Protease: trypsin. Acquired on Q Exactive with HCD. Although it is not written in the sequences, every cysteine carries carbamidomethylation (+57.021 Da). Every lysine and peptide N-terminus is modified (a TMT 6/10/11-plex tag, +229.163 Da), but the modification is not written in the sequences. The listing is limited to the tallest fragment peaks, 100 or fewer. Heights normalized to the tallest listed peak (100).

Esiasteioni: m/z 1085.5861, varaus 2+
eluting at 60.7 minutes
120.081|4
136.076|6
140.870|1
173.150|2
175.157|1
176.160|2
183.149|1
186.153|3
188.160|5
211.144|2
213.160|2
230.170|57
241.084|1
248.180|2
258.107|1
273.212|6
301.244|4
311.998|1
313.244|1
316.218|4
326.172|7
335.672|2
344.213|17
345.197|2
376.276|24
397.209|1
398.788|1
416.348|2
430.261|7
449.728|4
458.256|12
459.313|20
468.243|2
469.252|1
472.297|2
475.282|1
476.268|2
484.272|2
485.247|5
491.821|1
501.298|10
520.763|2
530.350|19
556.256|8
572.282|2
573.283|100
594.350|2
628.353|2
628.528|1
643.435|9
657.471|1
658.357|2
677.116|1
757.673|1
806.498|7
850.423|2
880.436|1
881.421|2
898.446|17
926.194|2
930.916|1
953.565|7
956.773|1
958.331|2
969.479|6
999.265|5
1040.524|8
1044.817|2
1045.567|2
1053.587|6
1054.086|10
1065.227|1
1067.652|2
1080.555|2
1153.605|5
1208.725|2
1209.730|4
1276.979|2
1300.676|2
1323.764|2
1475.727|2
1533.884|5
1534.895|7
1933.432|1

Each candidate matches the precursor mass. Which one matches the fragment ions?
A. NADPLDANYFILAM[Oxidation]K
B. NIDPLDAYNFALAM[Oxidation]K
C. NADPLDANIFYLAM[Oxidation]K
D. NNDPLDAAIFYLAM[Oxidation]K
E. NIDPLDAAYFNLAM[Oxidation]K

Option D. b and y ions matched to peaks: 5 for A, 3 for B, 7 for C, 10 for D and 3 for E.

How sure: very high, 99%
Assigned peaks: y1 (376.276), y3 (594.350), b1 (344.213), b2 (458.256), b3 (573.283), b6 (898.446), b7 (969.479), b8 (1040.524), b9 (1153.605), b10 (1300.676), y2-CH4SO (459.313), y3-CH4SO (530.350), y4-CH4SO (643.435), y5-CH4SO (806.498), y6-CH4SO (953.565), y9-CH4SO (1208.725), y9-NH3++ (628.353), y12-CH4SO (1533.884), b3-NH3 (556.256), b6-H2O (880.436), b6-NH3 (881.421), a1 (316.218), a2 (430.261), parent-CH4SO++ (1053.587), internal PL-CO (183.149), internal PL (211.144), internal DAA (258.107), internal DPL (326.172), internal PLDA (397.209), internal PLDAA (468.243), immonium F (120.081), immonium Y (136.076), cleaved tag (230.170), parent-CH4SO++ M+1 (1054.086), y12-CH4SO M+1 (1534.895)